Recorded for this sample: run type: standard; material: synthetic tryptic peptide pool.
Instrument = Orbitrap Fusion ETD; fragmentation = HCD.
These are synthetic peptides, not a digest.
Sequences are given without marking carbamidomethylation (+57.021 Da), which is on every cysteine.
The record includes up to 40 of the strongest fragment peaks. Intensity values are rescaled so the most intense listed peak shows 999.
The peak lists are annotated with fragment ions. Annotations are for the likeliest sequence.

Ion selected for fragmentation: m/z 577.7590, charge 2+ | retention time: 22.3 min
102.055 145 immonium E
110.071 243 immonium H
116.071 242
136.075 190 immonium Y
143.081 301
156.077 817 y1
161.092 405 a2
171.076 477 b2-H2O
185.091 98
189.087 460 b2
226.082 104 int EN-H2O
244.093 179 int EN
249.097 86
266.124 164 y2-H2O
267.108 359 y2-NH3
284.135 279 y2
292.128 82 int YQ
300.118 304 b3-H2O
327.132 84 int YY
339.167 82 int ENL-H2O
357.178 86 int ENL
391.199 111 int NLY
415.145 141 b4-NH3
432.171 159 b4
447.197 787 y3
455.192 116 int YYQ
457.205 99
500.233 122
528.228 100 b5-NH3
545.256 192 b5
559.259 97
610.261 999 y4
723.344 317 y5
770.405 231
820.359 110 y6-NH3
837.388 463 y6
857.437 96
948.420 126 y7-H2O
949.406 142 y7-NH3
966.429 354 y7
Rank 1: STENLYYQH
Chance of being right: 99%
Modifications: none
Formula: C51H71N13O18
Theoretical neutral mass: 1153.5040 Da
Mass error: -0.5 ppm
Intensity explained: 86%
Backbone bonds with an ion: 7 of 8
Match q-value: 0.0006
Measured neutral mass: 1153.503 Da
Order not fixed by the main ion series: S1-T2